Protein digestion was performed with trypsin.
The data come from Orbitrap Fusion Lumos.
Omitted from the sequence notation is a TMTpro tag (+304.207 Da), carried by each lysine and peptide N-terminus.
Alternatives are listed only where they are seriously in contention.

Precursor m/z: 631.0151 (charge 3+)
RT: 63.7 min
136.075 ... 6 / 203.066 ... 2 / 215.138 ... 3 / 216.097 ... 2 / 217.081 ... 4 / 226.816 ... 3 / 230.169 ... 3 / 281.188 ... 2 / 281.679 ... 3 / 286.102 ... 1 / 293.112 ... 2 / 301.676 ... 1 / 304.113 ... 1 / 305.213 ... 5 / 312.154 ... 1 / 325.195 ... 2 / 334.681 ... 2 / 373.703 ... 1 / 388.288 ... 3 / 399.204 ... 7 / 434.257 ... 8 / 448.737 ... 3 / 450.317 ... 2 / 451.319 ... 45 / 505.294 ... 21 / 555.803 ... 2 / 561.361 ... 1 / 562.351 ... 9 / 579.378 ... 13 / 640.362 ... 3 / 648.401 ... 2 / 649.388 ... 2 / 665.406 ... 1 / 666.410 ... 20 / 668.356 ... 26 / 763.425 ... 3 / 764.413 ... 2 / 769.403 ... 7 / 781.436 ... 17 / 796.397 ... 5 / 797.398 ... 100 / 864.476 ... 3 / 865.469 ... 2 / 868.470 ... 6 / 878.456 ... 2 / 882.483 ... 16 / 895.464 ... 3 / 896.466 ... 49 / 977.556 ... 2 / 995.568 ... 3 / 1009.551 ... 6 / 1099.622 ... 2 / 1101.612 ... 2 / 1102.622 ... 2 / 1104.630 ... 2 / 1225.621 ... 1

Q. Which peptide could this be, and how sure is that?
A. EAYEVLTDSQK, 99%

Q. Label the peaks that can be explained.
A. immonium Y (136.08), DS internal (203.07), LT internal (215.14), SQ internal (216.10), TD internal (217.08), y2-NH3(2+) (281.68), TDS-H2O internal (286.10), YE internal (293.11), TDS internal (304.11), cleaved tag (305.21), y3-NH3(2+) (325.20), b1 (434.26), y1 (451.32), b2 (505.29), y2-NH3 (562.35), y2 (579.38), a3 (640.36), y3-H2O (648.40), y3-NH3 (649.39), y3 (666.41), b3 (668.36), y4-H2O (763.43), y4-NH3 (764.41), a4 (769.40), y4 (781.44), b4 (797.40), y5-H2O (864.48), a5 (868.47), b5-H2O (878.46), y5 (882.48), b5 (896.47), y6-H2O (977.56), y6 (995.57), b6 (1009.55), b8 (1225.62)

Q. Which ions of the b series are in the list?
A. b1, b2, b3, b4, b5, b6 and b8.